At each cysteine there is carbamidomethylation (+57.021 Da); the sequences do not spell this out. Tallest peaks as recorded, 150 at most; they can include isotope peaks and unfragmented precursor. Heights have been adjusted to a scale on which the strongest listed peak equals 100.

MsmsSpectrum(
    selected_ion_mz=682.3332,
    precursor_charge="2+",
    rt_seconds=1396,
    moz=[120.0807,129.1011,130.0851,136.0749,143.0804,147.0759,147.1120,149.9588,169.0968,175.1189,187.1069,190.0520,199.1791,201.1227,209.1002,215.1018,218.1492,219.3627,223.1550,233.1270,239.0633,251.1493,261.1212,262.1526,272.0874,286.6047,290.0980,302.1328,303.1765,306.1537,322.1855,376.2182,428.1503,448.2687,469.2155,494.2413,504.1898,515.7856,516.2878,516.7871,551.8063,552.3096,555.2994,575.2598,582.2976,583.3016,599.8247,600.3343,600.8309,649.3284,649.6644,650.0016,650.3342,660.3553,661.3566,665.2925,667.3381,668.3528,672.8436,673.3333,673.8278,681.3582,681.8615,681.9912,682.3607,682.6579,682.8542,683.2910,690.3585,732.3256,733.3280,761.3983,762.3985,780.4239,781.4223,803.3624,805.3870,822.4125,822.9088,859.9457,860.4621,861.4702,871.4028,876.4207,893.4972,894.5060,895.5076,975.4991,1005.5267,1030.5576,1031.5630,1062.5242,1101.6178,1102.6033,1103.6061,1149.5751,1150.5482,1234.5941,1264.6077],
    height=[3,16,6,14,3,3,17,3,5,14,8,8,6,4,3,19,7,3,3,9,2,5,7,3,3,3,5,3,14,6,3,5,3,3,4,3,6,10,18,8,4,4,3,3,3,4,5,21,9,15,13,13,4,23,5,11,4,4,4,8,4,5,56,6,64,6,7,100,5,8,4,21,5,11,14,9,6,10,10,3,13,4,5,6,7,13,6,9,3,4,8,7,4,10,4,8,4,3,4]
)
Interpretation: VDSSDVTPDTLSK 99%
Intensity explained: 21% | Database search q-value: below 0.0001 | Neutral mass: 1362.652 Da | Order taken from the database: P8-D9, T10-S12
Peaks accounted for:
y1-H2O	129.1011
y1-NH3	130.0851
y1	147.1120
a2	187.1069
b2	215.1018
int. DSS-H2O	272.0874
int. DSS	290.0980
b3	302.1328
y4	448.2687
b5	504.1898
y6	660.3553
y6 isotope	661.3566
prec-H2O(2+)	673.3333
y7	761.3983
y7 isotope	762.3985
y8	860.4621
y8 isotope	861.4702
y9	975.4991
y10	1062.5242
y11	1149.5751
y12	1264.6077

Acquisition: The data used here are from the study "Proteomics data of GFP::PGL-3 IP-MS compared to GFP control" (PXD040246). Organism(s): Caenorhabditis elegans. Recorded for this sample: material: embryos; treatment: heat stress (26 °C); extract: GFP-Trap immunoprecipitation. Digestion was done with trypsin. Run on Orbitrap Exploris 480, fragmented with HCD.